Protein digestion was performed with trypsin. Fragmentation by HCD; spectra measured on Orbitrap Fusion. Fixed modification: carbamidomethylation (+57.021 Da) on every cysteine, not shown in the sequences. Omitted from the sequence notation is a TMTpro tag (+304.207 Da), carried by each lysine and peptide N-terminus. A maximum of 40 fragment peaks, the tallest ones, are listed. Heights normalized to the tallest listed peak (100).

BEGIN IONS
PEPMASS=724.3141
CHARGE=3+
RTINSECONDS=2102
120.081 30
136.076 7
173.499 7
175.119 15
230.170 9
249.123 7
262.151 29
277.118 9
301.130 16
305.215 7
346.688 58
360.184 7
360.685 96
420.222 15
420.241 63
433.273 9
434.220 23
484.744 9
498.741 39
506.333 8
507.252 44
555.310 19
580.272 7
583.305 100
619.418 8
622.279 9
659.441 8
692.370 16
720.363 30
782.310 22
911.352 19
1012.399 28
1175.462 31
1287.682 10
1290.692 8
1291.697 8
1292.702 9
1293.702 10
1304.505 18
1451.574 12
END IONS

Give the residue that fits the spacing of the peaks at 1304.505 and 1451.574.
Here the gap is 147.069, a match for phenylalanine (F) with its residue mass of 147.068.

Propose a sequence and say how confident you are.
DYHFEYTECDSTGSR
Match confidence: 99%

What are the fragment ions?
175.119 is y(1) +R; 262.151 is y(2) +S; 420.222 is y(4) +TG; 507.252 is y(5) +S; 622.279 is y(6) +D; 782.310 is y(7) +C; 911.352 is y(8) +E; 1012.399 is y(9) +T; 1175.462 is y(10) +Y; 1304.505 is y(11) +E; 1451.574 is y(12) +F; 420.241 is b(1) +D; 583.305 is b(2) +Y; 720.363 is b(3) +H; 360.685 is b(3)^2; 434.220 is b(4)^2 +F; 498.741 is b(5)^2 +E; 580.272 is b(6)^2 +Y; 555.310 is a(2); 692.370 is a(3); 249.123 is int. FE-28; 277.118 is int. FE; 301.130 is int. YH; 120.081 is immonium F; 136.076 is immonium Y; 305.215 is whole tag

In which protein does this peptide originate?
Similar to RIKEN cDNA 9330182L06 (Predicted), isoform CRA_a (Elapor2, A6K224), residues 64 to 78.

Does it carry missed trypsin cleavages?
No missed cleavages.